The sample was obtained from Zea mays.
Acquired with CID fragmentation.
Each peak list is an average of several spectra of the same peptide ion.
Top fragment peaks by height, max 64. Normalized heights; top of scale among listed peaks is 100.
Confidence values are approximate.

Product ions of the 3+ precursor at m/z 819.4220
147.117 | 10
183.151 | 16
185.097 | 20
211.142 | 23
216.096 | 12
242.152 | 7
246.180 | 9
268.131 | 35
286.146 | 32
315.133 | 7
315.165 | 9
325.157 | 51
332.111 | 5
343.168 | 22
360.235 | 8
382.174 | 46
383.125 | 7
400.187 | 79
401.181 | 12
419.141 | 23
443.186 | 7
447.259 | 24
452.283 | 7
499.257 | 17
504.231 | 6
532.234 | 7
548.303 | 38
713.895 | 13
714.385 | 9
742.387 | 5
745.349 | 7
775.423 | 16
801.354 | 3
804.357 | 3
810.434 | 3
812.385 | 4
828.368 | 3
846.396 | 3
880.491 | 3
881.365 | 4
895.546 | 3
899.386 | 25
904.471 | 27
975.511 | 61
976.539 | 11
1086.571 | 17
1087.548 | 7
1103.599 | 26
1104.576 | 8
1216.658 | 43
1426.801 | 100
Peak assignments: 147.12 is y1, 246.18 is y2, 360.24 is y3, 447.26 is y4, 548.30 is y5, 775.42 is y7, 904.47 is y8, 975.51 is y9, 1103.60 is y10, 1216.66 is y11, 1426.80 is y13, 713.90 is y13++, 185.10 is b2, 286.15 is b3, 343.17 is b4, 400.19 is b5, 499.26 is b6, 1086.57 is y10-NH3, 268.13 is b3-H2O, 325.16 is b4-H2O, 382.17 is b5-H2O, 899.39 is b10-H2O, 315.17 is a4, 183.15 is IP-CO internal, 211.14 is IP internal, 216.10 is TGG internal, 242.15 is LQ internal, 315.13 is AEN internal, 332.11 is TDD internal, 419.14 is STDD internal, 443.19 is QAEN internal, 714.39 is y13++ isotope
Putative IDs:
* [Acetyl]-AATGGVSTDDIPILQAENLTSNVK - 99%
Modifications: acetylation on the N-terminus
Theoretical neutral mass: 2455.2442 Da
Explained intensity: 89%
Cleavages seen: 16 of 23
Order not fixed by the main ion series: A1-A2, S7-I11, P12-I13, N18-L19